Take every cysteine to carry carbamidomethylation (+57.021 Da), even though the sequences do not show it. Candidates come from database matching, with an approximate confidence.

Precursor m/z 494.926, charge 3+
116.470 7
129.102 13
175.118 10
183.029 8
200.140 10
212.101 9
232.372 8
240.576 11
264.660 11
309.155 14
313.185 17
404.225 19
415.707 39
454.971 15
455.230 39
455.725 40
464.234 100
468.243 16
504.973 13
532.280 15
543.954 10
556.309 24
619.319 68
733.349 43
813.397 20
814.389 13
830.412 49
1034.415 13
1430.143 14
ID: AKENIPPNSQQTR
Match confidence: confident, 99%
Lower-ranked matches: nothing close
Modifications: none; Chemical formula: C61H103N21O22; Calculated monoisotopic mass: 1481.7587 Da; Matched intensity: 75%; Bond coverage: 8 of 12; From protein: Centrosome and spindle pole-associated protein 1 (CSPP1, Q1MSJ5); Species: Homo sapiens; Order not fixed by the main ion series: A1-K2, E3-I5, Q11-T12
Assigned peaks:
175.118: y1 +R
404.225: y3 +QT
532.280: y4 +Q
619.319: y5 +S
733.349: y6 +N
830.412: y7 +P
415.707: y7^2
464.234: y8^2 +P
200.140: b2 +AK
556.309: b5 +ENI
813.397: y7-NH3
455.230: y8-H2O^2
455.725: y8-NH3^2
212.101: int. PN
309.155: int. PPN

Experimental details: Sample: Homo sapiens. Fragment ions were generated by HCD.